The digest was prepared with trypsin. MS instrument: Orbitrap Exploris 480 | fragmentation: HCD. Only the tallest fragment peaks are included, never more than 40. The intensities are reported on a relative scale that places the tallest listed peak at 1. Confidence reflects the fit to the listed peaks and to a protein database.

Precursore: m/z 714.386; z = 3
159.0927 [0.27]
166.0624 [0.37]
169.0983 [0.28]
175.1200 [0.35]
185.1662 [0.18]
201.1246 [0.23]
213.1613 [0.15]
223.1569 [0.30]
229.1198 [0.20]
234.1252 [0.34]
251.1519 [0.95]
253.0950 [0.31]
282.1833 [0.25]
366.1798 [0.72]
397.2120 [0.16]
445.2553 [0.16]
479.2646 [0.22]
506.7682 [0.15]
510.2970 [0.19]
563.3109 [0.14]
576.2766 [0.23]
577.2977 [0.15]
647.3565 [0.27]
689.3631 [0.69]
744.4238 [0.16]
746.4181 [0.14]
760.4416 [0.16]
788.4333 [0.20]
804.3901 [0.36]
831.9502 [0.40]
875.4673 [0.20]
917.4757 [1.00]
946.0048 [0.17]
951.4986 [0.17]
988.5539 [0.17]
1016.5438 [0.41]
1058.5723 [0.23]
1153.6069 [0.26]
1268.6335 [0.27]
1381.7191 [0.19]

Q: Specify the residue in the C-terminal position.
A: The residue is arginine (R).

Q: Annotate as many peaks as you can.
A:
ion	m/z
internal-PA	169.10
y(1)	175.12
internal-VL-CO	185.17
internal-IS	201.12
internal-VL	213.16
a(2)	223.16
internal-DL	229.12
b(2)	251.15
internal-HD	253.10
internal-LPA	282.18
b(3)	366.18
internal-DLPA	397.21
b(4)	479.26
internal-PAIID	510.30
b(10)²⁺	563.31
y(5)	576.28
b(6)	647.36
y(6)	689.36
b(7)	760.44
y(7)	804.39
y(15)²⁺	831.95
y(8)	917.48
y(17)²⁺	946.00
b(9)	988.55
y(9)	1016.54
y(10)	1153.61
y(11)	1268.63
y(12)	1381.72

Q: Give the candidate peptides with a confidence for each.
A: LHDLPAIIDHVLDISGQER, probability 0.99

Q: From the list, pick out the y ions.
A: y1, y5, y6, y7, y8, y9, y10, y11, y12, y15 and y17.

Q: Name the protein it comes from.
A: Egg-specific protein (693022, Q17219), residues 303 to 321.

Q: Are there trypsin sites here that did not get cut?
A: None were missed.

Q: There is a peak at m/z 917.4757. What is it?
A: m/z 917.4757, ion y(8), the last 8 residues (LDISGQER), charge 1+.